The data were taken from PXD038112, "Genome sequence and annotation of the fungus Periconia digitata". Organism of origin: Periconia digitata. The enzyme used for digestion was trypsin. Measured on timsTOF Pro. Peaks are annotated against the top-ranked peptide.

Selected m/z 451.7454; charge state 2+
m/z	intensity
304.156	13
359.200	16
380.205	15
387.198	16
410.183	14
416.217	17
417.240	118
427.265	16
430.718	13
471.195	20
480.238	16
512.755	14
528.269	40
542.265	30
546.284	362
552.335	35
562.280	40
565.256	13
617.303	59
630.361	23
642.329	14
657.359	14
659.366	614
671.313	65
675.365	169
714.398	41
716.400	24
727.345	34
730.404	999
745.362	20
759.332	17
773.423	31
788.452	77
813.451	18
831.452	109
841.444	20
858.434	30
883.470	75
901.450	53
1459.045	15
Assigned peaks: 304.16 (y2+); 417.24 (y3+); 546.28 (y4+); 659.37 (y5+); 730.40 (y6+); 831.45 (y7+); 528.27 (y4-H2O+)
Proposed sequence: ATALELER, secure
Calculated mass: 901.4869 Da
Precursor mass error: -11.8 ppm
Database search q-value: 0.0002
Protein match: RNA helicase (PDIGIT_LOCUS5833, A0A9W4UEF6)
Position in protein: 355-362
Protein's organism: Periconia digitata
Residues the ladder does not order: E7-R8